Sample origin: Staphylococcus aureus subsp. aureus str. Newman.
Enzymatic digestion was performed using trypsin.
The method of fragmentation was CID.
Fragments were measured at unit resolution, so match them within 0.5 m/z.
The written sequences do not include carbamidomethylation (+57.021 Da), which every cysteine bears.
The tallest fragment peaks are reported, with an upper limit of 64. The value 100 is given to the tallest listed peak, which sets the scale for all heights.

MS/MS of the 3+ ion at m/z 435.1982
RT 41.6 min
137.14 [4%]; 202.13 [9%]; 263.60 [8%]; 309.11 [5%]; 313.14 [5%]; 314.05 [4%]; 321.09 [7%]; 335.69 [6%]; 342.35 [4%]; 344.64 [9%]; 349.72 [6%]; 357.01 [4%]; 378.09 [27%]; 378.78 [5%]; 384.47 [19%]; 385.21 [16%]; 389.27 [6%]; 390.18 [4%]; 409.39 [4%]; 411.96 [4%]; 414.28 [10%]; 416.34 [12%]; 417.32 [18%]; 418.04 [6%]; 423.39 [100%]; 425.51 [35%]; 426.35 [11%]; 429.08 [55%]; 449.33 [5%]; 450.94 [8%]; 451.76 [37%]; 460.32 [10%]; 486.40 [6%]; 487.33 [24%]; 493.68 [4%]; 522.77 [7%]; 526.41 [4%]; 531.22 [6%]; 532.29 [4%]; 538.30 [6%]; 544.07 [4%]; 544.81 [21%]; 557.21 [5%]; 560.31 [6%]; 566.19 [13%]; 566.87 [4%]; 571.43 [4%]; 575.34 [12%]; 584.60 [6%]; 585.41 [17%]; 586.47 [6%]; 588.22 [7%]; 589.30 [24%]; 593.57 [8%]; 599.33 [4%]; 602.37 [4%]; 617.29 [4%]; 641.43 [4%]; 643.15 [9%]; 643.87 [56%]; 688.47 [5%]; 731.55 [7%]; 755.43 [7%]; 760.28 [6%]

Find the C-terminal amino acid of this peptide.
Lysine (K)

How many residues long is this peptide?
11 residues long.

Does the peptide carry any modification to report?
Yes, it has a heavy SILAC label on K11.

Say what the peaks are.
* 263.60 = y4(2+)
* 378.09 = y6(2+)
* 385.21 = b4-NH3
* 389.27 = y3
* 429.08 = p-H2O(3+)
* 451.76 = y7(2+)
* 487.33 = y8(2+)
* 526.41 = y4
* 544.81 = y9(2+)
* 566.19 = b10-H2O(2+)
* 575.34 = b10(2+)
* 588.22 = y10(2+)
* 641.43 = y5
* 755.43 = y6

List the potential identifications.
QSDAFNDHFSK[Label:13C(6)15N(2)], secure

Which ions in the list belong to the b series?
b10.

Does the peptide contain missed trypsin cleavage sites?
The peptide contains none.